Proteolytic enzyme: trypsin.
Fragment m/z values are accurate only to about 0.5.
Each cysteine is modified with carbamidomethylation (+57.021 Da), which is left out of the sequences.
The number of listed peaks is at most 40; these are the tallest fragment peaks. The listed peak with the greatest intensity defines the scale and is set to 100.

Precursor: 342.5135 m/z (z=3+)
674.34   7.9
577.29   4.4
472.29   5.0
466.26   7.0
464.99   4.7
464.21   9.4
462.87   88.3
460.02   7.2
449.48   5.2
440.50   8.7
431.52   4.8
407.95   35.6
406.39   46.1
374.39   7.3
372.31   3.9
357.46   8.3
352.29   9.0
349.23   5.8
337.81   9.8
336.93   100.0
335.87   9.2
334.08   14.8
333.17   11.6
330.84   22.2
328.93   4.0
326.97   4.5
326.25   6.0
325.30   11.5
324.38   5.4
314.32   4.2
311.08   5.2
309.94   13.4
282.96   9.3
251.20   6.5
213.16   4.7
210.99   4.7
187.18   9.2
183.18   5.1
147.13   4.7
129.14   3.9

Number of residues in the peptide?
The peptide has 9 residues.

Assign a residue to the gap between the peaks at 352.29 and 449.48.
Observed 97.19, residue mass 97.05, matched to proline (P).

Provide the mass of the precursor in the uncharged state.
1024.519 Da, found by subtracting 1.00728 from the m/z and multiplying the difference by 3.

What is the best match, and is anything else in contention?
#1 TLHPDLSDK (99%)

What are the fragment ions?
y1-H2O at 129.14; y1 at 147.13; a2 at 187.18; b5(2+) at 282.96; a3 at 324.38; prec-H2O(3+) at 336.93; y3 at 349.23; b3 at 352.29; y7(2+) at 406.39; b8(2+) at 440.50; b4 at 449.48; y8(2+) at 462.87; y5 at 577.29; y6 at 674.34

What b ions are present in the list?
b3, b4, b5 and b8.

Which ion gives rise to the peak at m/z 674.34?
That peak, m/z 674.34, is y6: the last 6 residues (PDLSDK), charge 1+.

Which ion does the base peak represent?
m/z 336.93: prec-H2O(3+), the whole peptide after loss of water.